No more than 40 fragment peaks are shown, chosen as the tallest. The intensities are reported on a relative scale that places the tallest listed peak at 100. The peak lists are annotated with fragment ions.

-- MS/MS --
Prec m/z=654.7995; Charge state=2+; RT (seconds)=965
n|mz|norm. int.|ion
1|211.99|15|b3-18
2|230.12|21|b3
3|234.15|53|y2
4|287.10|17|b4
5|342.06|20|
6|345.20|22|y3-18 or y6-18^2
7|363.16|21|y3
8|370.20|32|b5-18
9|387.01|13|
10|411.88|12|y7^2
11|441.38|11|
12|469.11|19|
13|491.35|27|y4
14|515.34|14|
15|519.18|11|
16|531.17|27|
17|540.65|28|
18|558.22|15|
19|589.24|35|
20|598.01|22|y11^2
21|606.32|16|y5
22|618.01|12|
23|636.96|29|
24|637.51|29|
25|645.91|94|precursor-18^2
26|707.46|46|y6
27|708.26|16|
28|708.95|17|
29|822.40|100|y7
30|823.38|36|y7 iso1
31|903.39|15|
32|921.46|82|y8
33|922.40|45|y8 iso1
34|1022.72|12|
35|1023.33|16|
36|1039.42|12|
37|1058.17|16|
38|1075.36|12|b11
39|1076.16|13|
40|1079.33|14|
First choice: GGDGTVDTDKESK
Assignment confidence: 0.99
Molecular formula: C51H85N15O25
Monoisotopic mass: 1307.5841 Da
Error: +0.3 ppm
Intensity explained: 63%
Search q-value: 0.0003
Protein: Coatomer subunit gamma (At4g34450, Q0WW26)
Residues: 541-553
Neutral mass: 1307.584 Da
Peptide ends: one end was not made by the enzyme
Order not fixed by the main ion series: S12-K13

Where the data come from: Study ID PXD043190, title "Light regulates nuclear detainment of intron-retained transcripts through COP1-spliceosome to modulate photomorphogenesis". Sample species: Arabidopsis thaliana. The sample: genotype: DCS5 overexpression (YFP tag); treatment: immunoprecipitation bait DCS5 (YFP tag). The digesting enzyme was trypsin. Tandem mass spectra were obtained on Orbitrap Fusion by means of HCD fragmentation. Fragments were measured at unit resolution, so match them within 0.5 m/z.